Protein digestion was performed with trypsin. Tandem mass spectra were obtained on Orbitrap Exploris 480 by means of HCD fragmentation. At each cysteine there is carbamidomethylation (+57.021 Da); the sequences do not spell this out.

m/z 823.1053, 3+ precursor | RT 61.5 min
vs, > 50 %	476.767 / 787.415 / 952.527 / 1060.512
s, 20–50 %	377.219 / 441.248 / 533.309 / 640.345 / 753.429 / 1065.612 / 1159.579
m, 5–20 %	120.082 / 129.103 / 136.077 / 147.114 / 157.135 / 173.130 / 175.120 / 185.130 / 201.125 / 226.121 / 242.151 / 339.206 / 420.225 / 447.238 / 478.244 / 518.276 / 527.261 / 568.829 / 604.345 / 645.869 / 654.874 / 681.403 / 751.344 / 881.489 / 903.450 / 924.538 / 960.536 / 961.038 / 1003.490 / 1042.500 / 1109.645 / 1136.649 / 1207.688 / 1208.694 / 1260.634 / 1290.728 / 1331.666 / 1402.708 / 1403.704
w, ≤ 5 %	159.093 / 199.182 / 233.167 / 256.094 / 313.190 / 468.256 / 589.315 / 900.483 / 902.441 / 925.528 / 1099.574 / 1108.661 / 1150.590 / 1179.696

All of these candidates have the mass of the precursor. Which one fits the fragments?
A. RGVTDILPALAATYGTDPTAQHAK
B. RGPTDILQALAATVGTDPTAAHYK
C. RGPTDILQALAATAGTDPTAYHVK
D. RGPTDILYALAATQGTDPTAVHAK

Which one? B, RGPTDILQALAATVGTDPTAAHYK. Number of matched b and y ions: 1 for A, 27 for B, 20 for C and 5 for D.

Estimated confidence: firm
Marked peaks: 147.114 -> y1 | 447.238 -> y3 | 518.276 -> y4 | 589.315 -> y5 | 787.415 -> y7 | 902.441 -> y8 | 1003.490 -> y9 | 1060.512 -> y10 | 1159.579 -> y11 | 1260.634 -> y12 | 1331.666 -> y13 | 1402.708 -> y14 | 527.261 -> b5 | 640.345 -> b6 | 753.429 -> b7 | 377.219 -> b7++ | 881.489 -> b8 | 441.248 -> b8++ | 952.527 -> b9 | 476.767 -> b9++ | 1065.612 -> b10 | 533.309 -> b10++ | 1136.649 -> b11 | 568.829 -> b11++ | 1207.688 -> b12 | 604.345 -> b12++ | 654.874 -> b13++ | 129.103 -> y1-H2O | 1042.500 -> y10-H2O | 468.256 -> b9-NH3++ | 1290.728 -> b13-H2O | 645.869 -> b13-H2O++ | 924.538 -> a9 | 1108.661 -> a11 | 1179.696 -> a12 | 157.135 -> int(AL-CO) | 173.130 -> int(TV-CO) | 185.130 -> int(AL) | 201.125 -> int(TV) | 242.151 -> int(LQ) | 313.190 -> int(LQA) | 478.244 -> int(PTAAH) | 136.077 -> immonium Y | 1208.694 -> b12 iso1 | 1403.704 -> y14 iso1